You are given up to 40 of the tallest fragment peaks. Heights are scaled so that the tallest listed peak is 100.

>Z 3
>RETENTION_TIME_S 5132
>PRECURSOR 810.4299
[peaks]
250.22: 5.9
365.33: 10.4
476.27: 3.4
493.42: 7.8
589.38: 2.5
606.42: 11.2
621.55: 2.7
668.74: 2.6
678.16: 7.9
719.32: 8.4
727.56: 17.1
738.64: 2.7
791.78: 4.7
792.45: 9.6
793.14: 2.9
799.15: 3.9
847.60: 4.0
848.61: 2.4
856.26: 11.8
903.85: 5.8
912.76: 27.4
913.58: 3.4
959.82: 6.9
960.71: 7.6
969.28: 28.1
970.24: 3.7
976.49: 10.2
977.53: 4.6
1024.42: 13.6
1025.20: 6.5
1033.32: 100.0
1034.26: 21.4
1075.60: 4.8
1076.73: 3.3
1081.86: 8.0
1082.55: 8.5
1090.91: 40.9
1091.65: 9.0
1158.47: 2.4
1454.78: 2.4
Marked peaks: 250.22 (y2 +PK[Label:13C(6)]); 365.33 (y3 +D); 493.42 (y4 +Q); 606.42 (y5 +L); 719.32 (y6 +L); 847.60 (y7 +Q); 976.49 (y8 +E); 1075.60 (y9 +V); 621.55 (b12++); 678.16 (b13++ +L); 727.56 (b14++ +V); 791.78 (b15++ +E); 856.26 (b16++ +Q); 912.76 (b17++ +L); 969.28 (b18++ +L); 1033.32 (b19++ +Q); 1090.91 (b20++ +D); 476.27 (y4-NH3); 589.38 (y5-NH3); 1024.42 (b19-H2O++ or b19-NH3++); 848.61 (y7 M+1); 977.53 (y8 M+1); 1076.73 (y9 M+1)
Hits:
- IGDYVQQHGGVSLVEQLLQDPK[Label:13C(6)] (0.90)
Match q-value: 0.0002
Organism: Mus musculus
Neutral mass: 2428.268 Da
Order not shown by the fragments: I1-S12, P21-K22

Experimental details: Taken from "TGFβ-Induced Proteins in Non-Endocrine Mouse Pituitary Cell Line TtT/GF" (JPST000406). Derived from Mus musculus. The study asks which proteins are induced by TGFβ in the mouse pituitary cell line TtT/GF, which has folliculostellate and pericyte-like properties. SILAC was used: vehicle-treated cells in light medium were mixed with heavy-labelled cells treated with TGFβ or with the TGFβ receptor I inhibitor SB431542, in three experiments, with fractionated samples measured twice. Proteolytic enzyme: trypsin. Which instrument? LTQ Orbitrap. Low-resolution MS/MS; allow 0.5 m/z on fragment masses.